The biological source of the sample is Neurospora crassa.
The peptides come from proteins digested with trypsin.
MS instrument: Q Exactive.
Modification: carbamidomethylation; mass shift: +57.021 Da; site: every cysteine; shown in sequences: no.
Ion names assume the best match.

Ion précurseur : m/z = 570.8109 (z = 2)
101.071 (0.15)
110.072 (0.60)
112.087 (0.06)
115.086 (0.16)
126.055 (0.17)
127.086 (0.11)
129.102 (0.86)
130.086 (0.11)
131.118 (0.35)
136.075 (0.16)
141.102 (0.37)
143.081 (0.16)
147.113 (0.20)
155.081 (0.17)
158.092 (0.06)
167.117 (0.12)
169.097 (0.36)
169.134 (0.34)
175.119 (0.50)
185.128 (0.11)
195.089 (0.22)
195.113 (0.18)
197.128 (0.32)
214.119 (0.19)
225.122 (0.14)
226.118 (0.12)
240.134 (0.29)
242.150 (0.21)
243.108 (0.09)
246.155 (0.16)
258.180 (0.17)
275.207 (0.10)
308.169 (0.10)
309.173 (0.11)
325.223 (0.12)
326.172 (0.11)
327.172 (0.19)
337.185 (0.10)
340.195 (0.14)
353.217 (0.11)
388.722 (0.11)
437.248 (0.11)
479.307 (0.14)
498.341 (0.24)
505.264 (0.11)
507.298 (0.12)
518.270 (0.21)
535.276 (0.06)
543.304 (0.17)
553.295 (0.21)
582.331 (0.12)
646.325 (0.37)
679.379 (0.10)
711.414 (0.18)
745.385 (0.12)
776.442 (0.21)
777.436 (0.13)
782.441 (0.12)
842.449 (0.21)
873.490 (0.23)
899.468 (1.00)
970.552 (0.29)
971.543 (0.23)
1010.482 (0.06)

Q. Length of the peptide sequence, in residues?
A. 10 residues.

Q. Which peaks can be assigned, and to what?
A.
mz,ion
101.071,imm Q
112.087,imm R-NH3
158.092,y1-NH3+
175.119,y1+
225.122,b2-NH3+
242.150,b2+
505.264,y9-H2O++
518.270,y4+
646.325,y5+
842.449,y7+
899.468,y8+

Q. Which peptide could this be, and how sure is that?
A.
1. LQGPVQTNQR, 0.99

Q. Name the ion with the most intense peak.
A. m/z 899.468 is assigned as y8+, that is, the last 8 residues (GPVQTNQR), charge 1+.

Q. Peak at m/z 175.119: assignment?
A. At m/z 175.119 the ion is y1+, which denotes the last residue (R), charge 1+.

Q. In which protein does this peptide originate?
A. ribonuclease H (NCU05750, Q7S4S2), residues 385 to 394.

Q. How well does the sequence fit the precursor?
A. Since the calculated m/z is 570.8096, the error works out to +2.2 ppm.